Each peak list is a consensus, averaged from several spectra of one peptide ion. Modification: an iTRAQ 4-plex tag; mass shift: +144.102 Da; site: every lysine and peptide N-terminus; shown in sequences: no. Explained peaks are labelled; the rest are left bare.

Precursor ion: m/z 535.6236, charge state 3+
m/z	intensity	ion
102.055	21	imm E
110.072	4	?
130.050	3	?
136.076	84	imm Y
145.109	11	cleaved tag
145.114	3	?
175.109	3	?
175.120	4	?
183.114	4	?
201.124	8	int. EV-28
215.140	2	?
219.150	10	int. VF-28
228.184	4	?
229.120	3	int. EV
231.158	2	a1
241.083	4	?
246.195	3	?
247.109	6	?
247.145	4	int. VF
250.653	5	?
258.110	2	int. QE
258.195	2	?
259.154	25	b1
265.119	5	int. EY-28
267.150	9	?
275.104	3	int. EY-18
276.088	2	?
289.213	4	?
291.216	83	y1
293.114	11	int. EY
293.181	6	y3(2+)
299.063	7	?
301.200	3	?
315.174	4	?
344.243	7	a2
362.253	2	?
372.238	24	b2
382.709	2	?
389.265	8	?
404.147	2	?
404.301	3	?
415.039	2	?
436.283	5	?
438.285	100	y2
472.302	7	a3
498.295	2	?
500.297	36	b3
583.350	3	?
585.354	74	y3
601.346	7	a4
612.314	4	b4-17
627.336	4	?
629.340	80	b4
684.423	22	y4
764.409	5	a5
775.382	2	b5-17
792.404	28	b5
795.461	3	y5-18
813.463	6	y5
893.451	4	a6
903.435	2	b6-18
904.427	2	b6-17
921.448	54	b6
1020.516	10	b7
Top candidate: NIQEYEVFFK
Confidence in the match: high
Formula: C71[13C]6H113N15[15N]2O20 | Share of listed intensity explained: 87% | Order not shown by the fragments: none

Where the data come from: Sample from Plasmodium falciparum. Fragmentation was carried out by HCD.